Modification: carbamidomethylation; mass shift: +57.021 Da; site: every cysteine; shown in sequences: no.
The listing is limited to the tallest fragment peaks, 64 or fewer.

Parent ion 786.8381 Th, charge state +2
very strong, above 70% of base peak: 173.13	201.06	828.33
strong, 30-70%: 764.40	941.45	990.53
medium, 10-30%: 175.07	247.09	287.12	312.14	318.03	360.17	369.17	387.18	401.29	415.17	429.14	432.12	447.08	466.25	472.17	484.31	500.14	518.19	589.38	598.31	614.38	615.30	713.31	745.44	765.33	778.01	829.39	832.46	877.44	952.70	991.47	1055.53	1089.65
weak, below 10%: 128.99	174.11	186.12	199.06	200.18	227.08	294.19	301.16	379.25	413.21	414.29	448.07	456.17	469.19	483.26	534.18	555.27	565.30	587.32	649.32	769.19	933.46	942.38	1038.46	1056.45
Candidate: SLMDANIDDEM(+15.99)FR
Estimated probability: 0.99
Mods: oxidation on M11
Formula: C64H101N17O25S2
Calculated monoisotopic mass: 1571.6596 Da
Bond coverage: 9 of 12
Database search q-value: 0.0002
Neutral mass: 1571.662 Da
Fragment annotation: 173.13 a2, 175.07 y1, 201.06 b2, 429.14 b4-H2O, 447.08 b4, 469.19 y3, 500.14 b5-H2O, 518.19 b5, 598.31 y4, 713.31 y5, 745.44 b7, 778.01 prec-H2O++, 828.33 y6, 829.39 y6 isotope, 832.46 a8, 941.45 y7, 942.38 y7 isotope, 1038.46 y8-NH3, 1055.53 y8, 1056.45 y8 isotope

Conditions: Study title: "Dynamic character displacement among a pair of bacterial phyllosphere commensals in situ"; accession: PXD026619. Species in the dataset: Rhizobium sp. Leaf68 and Sphingomonas sp. Leaf257. Digestion enzyme: trypsin. The measurements used Orbitrap Fusion as the mass spectrometer and HCD for fragmentation. Fragment m/z values are accurate only to about 0.5.